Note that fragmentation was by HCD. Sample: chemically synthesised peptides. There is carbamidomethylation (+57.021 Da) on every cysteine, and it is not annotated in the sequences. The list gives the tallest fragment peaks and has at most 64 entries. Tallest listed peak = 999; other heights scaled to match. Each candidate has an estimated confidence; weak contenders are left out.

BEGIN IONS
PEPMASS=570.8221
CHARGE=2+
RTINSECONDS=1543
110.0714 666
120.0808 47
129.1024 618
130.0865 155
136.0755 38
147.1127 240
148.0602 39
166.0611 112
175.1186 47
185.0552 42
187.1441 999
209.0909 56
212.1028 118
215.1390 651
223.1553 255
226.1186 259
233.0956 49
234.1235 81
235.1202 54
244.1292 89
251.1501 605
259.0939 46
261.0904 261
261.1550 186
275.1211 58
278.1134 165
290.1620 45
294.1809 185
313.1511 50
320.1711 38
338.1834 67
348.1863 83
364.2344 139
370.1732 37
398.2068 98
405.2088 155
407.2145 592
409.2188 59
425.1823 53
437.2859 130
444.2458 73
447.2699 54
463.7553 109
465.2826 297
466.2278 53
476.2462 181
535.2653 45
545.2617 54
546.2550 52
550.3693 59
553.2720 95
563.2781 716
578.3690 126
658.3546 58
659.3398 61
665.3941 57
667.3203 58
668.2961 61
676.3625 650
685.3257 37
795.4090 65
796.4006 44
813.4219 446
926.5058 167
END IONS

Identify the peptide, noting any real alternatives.
TLIHLSAGSNK, almost certain

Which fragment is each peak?
110.07: imm H, 129.10: y1-H2O, 130.09: y1-NH3, 147.11: y1, 187.14: a2, 215.14: b2, 223.16: internal IH-CO, 244.13: y2-NH3, 251.15: internal IH, 261.16: y2, 320.17: internal HLS-H2O, 338.18: internal HLS, 348.19: y3, 364.23: internal LIH, 398.21: y8-H2O(2+), 405.21: y4, 407.21: y8(2+), 409.22: internal HLSA, 437.29: a4, 447.27: b4-H2O, 463.76: y9(2+), 465.28: b4, 476.25: y5, 546.26: y6-NH3, 550.37: a5, 563.28: y6, 578.37: b5, 658.35: y7-H2O, 659.34: y7-NH3, 665.39: b6, 676.36: y7, 795.41: y8-H2O, 796.40: y8-NH3, 813.42: y8, 926.51: y9

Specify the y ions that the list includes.
y1, y2, y3, y4, y5, y6, y7, y8 and y9.

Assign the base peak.
Peak m/z 187.1441 -> a2: the first 2 residues (TL), charge 1+, minus CO.

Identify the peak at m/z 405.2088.
m/z 405.2088 is labelled y4, which refers to the last 4 residues (GSNK), charge 1+.